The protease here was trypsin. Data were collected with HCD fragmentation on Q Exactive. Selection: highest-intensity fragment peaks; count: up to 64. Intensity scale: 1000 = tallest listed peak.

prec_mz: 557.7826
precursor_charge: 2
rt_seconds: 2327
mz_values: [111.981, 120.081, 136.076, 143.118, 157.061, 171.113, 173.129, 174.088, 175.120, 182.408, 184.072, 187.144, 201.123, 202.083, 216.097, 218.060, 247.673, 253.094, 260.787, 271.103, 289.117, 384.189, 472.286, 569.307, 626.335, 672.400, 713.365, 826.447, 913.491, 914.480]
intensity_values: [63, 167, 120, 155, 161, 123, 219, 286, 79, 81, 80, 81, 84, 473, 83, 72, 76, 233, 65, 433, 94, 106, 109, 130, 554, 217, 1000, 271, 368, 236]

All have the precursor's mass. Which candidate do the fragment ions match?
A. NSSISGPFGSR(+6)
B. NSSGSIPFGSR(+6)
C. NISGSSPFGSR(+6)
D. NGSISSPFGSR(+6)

Best fit: A
Matched b and y ions: 7 for A, 5 for B, 1 for C and 1 for D.

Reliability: confident
Ions assigned:
* 713.37 = y7
* 626.34 = y6
* 202.08 = b2
* 271.10 = b3-18
* 913.49 = y9
* 174.09 = a2
* 826.45 = y8
* 173.13 = int. SI-28
* 120.08 = imm F
* 569.31 = y5
* 384.19 = b4-18
* 289.12 = b3
* 201.12 = int. SI
* 184.07 = b2-18